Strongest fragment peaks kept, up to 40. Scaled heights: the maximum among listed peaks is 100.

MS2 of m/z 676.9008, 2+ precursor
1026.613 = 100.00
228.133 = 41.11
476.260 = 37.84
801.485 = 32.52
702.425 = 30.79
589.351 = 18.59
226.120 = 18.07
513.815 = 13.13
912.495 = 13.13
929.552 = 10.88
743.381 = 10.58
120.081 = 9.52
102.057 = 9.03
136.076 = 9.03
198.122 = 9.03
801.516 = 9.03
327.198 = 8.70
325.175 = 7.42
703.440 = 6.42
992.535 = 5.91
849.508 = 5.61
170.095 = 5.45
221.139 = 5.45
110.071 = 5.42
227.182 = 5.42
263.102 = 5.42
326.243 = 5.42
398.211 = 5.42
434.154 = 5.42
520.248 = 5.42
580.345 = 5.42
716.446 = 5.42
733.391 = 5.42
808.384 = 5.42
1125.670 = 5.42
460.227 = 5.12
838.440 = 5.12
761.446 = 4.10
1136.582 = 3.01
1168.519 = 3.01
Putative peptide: LNVPQVLLPFGR (very high, 99%)
Molecular formula: C64H105N17O15
Calculated mass: 1351.7976 Da
Peak identities: 1026.613 y9+; 228.133 b2+; 476.260 y4+; 801.485 y7+; 702.425 y6+; 589.351 y5+; 226.120 internal PQ; 513.815 y9++; 929.552 y8+; 120.081 imm(F); 198.122 internal PQ-CO; 327.198 b3+; 326.243 internal VLL; 1125.670 y10+

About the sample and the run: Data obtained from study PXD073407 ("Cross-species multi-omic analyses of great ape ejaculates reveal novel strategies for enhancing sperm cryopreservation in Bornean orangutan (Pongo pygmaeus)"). Organisms in this study: Pan troglodytes and Pongo pygmaeus. The sample: material: sperm cells. Digestion was done with trypsin. The instrument in this experiment was Orbitrap Fusion.